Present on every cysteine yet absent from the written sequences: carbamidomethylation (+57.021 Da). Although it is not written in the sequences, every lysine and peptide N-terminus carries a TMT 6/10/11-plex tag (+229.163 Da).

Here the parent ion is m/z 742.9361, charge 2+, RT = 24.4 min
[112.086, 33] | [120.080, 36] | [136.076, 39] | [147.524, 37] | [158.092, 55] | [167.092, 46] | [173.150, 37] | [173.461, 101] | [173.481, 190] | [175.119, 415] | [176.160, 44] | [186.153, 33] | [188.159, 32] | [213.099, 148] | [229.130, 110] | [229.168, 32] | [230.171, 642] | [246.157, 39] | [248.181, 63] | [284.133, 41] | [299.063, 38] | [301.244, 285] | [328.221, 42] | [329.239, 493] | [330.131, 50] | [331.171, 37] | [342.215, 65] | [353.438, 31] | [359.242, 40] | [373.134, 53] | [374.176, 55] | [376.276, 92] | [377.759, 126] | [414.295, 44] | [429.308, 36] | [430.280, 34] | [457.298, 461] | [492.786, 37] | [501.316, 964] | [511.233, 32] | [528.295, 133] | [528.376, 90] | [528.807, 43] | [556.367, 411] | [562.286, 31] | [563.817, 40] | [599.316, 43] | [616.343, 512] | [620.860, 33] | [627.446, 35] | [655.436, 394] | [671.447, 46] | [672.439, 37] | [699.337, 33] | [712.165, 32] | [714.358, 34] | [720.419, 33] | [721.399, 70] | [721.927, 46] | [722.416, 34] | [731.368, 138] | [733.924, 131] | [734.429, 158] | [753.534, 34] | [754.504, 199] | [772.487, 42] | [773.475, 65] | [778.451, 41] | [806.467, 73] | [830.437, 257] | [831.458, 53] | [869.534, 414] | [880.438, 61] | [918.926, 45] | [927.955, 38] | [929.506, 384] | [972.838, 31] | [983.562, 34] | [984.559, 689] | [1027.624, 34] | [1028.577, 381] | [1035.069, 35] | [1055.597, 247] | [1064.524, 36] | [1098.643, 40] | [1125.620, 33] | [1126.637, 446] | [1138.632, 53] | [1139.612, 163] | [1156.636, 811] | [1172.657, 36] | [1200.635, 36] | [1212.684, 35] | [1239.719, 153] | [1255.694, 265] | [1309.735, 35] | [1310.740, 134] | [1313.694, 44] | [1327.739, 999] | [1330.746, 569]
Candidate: VQVVVDDAALAR 99%
Modified residues: only the fixed ones
Precursor error: +1.0 ppm
Explained intensity: 66%
Bond coverage: 11 of 11
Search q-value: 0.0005
Species: Chlamydomonas reinhardtii
Neutral mass: 1483.858 Da
Residues the ladder does not order: none
Interpreted peaks:
112.086,immonium R-17
158.092,y1-17
175.119,y1
229.130,y2-17
230.171,whole tag
246.157,y2
301.244,a1
329.239,b1
330.131,int. VDD
342.215,y3-17
359.242,y3
373.134,int. DDAA
429.308,a2
430.280,y4
457.298,b2
501.316,y5
528.376,a3
556.367,b3
599.316,y6-17
616.343,y6
655.436,b4
731.368,y7
734.429,precursor-17^2
754.504,b5
830.437,y8
869.534,b6
929.506,y9
984.559,b7
1028.577,y10
1055.597,b8
1098.643,a9
1126.637,b9
1138.632,y11-18
1139.612,y11-17
1156.636,y11
1239.719,b10

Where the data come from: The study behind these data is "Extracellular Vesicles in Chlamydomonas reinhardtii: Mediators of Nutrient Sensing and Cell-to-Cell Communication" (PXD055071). The specimen is from Chlamydomonas reinhardtii. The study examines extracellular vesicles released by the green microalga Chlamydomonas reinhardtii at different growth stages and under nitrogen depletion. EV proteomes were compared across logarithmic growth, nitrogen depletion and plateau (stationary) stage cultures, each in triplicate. Enzyme used for proteolysis: trypsin. Spectra from Orbitrap Fusion, fragmentation method HCD.